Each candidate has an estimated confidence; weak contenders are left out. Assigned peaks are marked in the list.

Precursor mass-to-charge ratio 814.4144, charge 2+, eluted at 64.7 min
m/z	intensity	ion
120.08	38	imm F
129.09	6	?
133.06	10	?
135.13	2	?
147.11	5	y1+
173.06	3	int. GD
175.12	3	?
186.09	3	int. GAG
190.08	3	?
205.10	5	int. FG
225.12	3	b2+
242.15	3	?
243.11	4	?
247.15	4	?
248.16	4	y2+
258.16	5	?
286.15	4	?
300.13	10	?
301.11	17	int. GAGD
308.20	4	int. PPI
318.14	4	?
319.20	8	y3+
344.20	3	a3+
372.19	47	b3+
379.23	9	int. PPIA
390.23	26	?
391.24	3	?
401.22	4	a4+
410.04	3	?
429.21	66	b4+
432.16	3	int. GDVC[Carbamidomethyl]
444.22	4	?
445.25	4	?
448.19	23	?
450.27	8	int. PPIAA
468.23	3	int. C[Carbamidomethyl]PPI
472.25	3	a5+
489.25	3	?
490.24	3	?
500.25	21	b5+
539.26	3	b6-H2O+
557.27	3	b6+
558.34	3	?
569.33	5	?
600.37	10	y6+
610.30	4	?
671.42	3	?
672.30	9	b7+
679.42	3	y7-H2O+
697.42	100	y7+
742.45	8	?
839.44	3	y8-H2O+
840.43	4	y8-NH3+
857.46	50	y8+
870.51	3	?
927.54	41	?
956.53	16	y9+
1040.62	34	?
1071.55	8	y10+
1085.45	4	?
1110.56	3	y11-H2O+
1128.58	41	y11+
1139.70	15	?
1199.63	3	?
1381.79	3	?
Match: [Gln->pyro-Glu]-QIFGAGDVC[Carbamidomethyl]PPIAATK
Probability: 0.99
Alternatives: n/a
Modified residues: cyclisation to pyroglutamate on the N-terminus and carbamidomethylation on C9
Elemental formula: C73H114N18O22S
Calculated monoisotopic mass: 1626.8076 Da
Explained intensity: 67%
Bond coverage: 12 of 15
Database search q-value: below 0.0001
From protein: 3-oxoacyl-[acyl-carrier-protein] synthase 1 (fabB, Q57A94)
Organism: Brucella abortus
Measured neutral mass: 1626.814 Da
Another precursor seems to contribute: VFGGQVIGQALIAAQR, 2+, precursor 814.47. Ions: y1+ 175.12, b2+ 247.15, y4+ 445.25, b5+ 489.25, y5+ 558.34, y6+ 671.42, y7+ 742.45, y8+ 870.51, y9+ 927.54, y10+ 1040.62, y11+ 1139.70, y14+ 1381.79

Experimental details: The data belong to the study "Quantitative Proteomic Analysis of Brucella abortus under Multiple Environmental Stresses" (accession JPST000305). The biological source of the sample is Brucella abortus. Sample details: strain: 104-M; material: cells. Digest: trypsin. Source instrument: Q Exactive.